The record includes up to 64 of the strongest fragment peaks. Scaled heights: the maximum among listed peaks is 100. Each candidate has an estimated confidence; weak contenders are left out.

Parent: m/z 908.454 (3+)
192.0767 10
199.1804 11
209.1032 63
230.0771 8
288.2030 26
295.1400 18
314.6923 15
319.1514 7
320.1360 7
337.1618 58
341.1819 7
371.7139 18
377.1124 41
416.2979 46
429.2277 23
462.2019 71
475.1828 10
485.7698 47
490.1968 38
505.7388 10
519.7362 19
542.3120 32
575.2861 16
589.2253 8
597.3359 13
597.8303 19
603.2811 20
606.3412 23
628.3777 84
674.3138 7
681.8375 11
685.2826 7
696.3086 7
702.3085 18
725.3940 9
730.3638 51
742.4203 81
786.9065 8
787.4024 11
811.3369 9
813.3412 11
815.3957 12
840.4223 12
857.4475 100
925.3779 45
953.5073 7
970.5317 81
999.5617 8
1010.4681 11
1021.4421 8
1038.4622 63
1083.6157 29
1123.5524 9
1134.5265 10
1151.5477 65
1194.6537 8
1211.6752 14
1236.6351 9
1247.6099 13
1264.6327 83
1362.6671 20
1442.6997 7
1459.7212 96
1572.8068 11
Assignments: y2+ = 288.2030, y3+ = 416.2979, y5+ = 628.3777, y5++ = 314.6923, y6+ = 742.4203, y6++ = 371.7139, y7+ = 857.4475, y7++ = 429.2277, y8+ = 970.5317, y8++ = 485.7698, y9+ = 1083.6157, y9++ = 542.3120, y10+ = 1211.6752, y10++ = 606.3412, y11+ = 1362.6671, y11++ = 681.8375, y12+ = 1459.7212, y12++ = 730.3638, y13+ = 1572.8068, y13++ = 786.9065, b2+ = 209.1032, b3+ = 337.1618, b6+ = 696.3086, b7+ = 811.3369, b8+ = 925.3779, b9+ = 1038.4622, b9++ = 519.7362, b10+ = 1151.5477, b11+ = 1264.6327, y6-NH3+ = 725.3940, y7-NH3+ = 840.4223, y8-NH3+ = 953.5073, y10-NH3+ = 1194.6537, y10-H2O++ = 597.3359, y10-NH3++ = 597.8303, y12-NH3+ = 1442.6997, b3-H2O+ = 319.1514, b3-NH3+ = 320.1360, b9-NH3+ = 1021.4421, b10-NH3+ = 1134.5265, b11-NH3+ = 1247.6099, a9+ = 1010.4681, a10+ = 1123.5524, a11+ = 1236.6351, internal DN = 230.0771, internal PDK = 341.1819, internal PC[Trioxidation]Q = 377.1124, internal PFDD = 475.1828, internal LPC[Trioxidation]Q = 490.1968, internal PFDDN = 589.2253, internal PC[Trioxidation]QII = 603.2811, internal PFDDNL = 702.3085, y13++ 13C = 787.4024
Leading candidate: AHQPFDDNLLLPC[Trioxidation]QIIDNPDKLR - 90%
Modifications: trioxidation on C13
Formula: C118H187N33O39S
Calculated monoisotopic mass: 2722.3385 Da
Bond coverage: 17 of 22
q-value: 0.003
Source protein: Fe-S oxidoreductase (COPRO5265_1239, B5Y9U8)
Taxon: Coprothermobacter proteolyticus
Stretches of unproven order: A1-H2, P4-D6, P19-D20, L22-R23

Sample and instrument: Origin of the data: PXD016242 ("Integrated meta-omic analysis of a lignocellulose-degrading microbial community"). Conditions of this sample: organism: SEM1b microbial consortium (Ruminiclostridium thermocellum, Coprothermobacter proteolyticus, Methanothermobacter thermautotrophicus and others); material: cells from culture; medium: spruce cellulose medium; time: 23 h. Cleaved with trypsin. Tandem mass spectra were obtained on Q Exactive by means of HCD fragmentation.